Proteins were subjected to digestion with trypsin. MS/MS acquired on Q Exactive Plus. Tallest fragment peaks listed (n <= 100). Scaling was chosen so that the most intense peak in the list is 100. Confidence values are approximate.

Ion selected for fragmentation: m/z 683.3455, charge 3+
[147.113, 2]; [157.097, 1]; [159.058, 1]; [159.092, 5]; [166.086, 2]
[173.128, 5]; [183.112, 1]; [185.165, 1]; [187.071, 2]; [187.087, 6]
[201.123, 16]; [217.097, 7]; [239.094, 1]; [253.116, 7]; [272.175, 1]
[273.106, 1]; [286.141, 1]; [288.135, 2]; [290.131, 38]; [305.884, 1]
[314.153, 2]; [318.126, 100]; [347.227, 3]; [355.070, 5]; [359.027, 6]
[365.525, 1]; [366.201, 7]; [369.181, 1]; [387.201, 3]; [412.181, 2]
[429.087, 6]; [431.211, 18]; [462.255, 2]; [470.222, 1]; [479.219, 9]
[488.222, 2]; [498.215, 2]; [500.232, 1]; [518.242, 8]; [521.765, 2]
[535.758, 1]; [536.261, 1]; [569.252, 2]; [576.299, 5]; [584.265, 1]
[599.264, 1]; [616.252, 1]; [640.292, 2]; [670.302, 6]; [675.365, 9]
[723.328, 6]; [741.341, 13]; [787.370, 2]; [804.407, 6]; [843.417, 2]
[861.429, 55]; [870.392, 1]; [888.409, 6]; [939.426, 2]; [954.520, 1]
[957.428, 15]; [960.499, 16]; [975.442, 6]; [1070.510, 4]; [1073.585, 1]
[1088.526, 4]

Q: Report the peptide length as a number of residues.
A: It has 20 residues.

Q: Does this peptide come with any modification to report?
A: Negative.

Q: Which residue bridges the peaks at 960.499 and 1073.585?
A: The residue mass of leucine or isoleucine (L/I) is 113.084, which matches the gap of 113.086.

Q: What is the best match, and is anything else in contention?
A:
  TPDGVEAAFSLVGEVNDTVK (prob. 99%)

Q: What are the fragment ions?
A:
- 861.429: y8
- 960.499: y9
- 957.428: b10-H2O
- 741.341: b8
- 675.365: y6
- 804.407: y7
- 670.302: b7
- 975.442: b10
- 888.409: b9
- 723.328: b8-H2O
- 576.299: y5
- 1070.510: b11-H2O
- 1088.526: b11
- 347.227: y3
- 843.417: y8-H2O
- 498.215: internal-PDGVE
- 462.255: y4
- 147.113: y1
- 569.252: internal-PDGVEA
- 599.264: b6
- 470.222: b5
- 1073.585: y10
- 870.392: b9-H2O
- 286.141: a3

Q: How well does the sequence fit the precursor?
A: Referenced to the computed m/z of 683.3443, the error is +1.8 ppm.

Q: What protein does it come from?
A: Coatomer subunit beta' (NEZAVI_LOCUS5957, A0A9P0ML86), residues 502 to 521.